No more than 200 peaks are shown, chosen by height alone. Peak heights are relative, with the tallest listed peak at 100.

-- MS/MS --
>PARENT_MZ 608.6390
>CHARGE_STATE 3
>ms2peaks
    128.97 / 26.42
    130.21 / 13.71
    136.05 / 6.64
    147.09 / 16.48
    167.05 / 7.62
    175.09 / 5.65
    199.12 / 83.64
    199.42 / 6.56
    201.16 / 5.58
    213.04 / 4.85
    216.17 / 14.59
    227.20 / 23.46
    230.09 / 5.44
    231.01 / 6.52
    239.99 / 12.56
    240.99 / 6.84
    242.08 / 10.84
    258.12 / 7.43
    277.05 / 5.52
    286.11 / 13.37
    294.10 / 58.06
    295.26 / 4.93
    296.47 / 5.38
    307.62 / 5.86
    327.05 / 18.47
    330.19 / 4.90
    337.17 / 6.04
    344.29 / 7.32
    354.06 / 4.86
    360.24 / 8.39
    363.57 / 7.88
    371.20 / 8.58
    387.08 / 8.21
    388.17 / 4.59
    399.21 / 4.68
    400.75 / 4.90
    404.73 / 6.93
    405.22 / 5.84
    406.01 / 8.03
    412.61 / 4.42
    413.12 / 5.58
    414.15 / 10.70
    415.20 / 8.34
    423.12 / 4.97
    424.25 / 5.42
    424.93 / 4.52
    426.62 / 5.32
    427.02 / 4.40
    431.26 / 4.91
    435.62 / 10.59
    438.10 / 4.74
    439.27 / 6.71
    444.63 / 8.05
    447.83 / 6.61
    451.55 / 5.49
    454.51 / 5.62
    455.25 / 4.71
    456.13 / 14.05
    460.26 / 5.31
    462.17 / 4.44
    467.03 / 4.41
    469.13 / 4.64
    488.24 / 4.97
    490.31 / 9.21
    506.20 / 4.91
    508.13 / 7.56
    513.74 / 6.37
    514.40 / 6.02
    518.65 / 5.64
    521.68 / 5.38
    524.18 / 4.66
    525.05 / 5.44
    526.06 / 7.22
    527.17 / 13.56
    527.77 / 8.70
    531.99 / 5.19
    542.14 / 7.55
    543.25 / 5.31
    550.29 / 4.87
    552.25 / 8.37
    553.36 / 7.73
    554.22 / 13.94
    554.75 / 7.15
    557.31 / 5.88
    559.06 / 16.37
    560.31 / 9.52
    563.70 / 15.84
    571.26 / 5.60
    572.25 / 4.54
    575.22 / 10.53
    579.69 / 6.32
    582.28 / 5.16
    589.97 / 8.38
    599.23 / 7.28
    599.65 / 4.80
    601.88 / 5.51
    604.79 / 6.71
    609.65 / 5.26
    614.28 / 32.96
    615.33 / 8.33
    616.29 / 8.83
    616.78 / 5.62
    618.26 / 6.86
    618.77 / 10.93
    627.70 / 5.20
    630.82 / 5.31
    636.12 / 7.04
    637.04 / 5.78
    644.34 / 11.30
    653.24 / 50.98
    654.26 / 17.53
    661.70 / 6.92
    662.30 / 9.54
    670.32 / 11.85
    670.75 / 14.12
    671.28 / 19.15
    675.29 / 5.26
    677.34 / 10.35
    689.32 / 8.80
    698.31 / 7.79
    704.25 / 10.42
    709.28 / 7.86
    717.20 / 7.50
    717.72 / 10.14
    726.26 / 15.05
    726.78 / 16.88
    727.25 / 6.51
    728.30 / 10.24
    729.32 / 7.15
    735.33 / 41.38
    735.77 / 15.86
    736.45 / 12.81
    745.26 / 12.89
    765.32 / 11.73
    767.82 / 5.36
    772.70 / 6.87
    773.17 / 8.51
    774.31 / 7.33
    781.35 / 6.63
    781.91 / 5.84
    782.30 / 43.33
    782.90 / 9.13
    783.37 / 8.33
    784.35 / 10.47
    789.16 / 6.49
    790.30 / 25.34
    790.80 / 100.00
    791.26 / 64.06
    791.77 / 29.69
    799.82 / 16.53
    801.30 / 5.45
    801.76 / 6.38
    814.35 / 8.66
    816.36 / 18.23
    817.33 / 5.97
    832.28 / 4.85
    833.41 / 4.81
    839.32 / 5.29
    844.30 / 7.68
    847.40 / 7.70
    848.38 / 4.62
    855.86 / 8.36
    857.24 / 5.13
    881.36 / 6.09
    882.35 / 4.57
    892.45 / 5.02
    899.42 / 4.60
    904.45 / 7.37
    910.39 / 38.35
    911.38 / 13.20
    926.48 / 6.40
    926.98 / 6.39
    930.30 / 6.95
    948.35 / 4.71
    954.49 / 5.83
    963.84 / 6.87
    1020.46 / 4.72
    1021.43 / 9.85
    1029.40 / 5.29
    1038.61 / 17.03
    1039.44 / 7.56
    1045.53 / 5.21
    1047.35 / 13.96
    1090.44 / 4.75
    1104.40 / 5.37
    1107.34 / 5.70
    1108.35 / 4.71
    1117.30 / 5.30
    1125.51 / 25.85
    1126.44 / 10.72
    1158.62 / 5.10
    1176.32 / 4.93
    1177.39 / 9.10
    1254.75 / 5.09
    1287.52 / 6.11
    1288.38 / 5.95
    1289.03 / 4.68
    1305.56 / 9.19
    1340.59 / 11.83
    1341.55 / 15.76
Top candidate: LLQESQSQKETEEFK, 99%
Theoretical neutral mass: 1822.8949 Da
Precursor mass error: +0.2 ppm
Bonds covered: 14 of 14
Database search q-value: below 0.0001
Source protein: Chromosome segregation ATPase-like protein (Tery_1496, Q115P1)
Organism: Trichodesmium erythraeum
Residues the ladder does not order: none
Annotation: 790.80 (y(13)-H2O++ or y(13)-NH3++); 199.12 (a(2)+); 294.10 (y(2)+); 653.24 (y(5)+); 782.30 (y(6)+); 735.33 (y(12)++); 910.39 (y(7)+); 1125.51 (y(9)+); 227.20 (b(2)+); 654.26 (y(5)+ 13C); 1038.61 (y(8)+); 799.82 (y(13)++); 147.09 (y(1)+); 563.70 (y(9)++); 670.75 (y(11)++); 554.22 (b(5)-NH3+ or y(9)-H2O++); 911.38 (y(7)+ 13C); 1340.59 (y(11)+); 765.32 (y(6)-NH3+); 1126.44 (y(9)+ 13C); 1021.43 (y(8)-NH3+); 552.25 (y(4)+); 855.86 (y(14)++); 1039.44 (y(8)+ 13C); 337.17 (b(3)-H2O+); 405.22 (y(3)-H2O+); 571.26 (b(5)+); 423.12 (y(3)+)

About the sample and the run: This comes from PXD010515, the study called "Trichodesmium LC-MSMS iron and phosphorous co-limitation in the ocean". The specimen is from Trichodesmium erythraeum IMS101. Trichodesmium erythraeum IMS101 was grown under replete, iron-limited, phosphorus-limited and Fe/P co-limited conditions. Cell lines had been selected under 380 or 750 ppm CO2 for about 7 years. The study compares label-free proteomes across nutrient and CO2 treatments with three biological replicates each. Cleaved with trypsin. Recorded on Orbitrap Fusion. Low-resolution MS/MS; allow 0.5 m/z on fragment masses.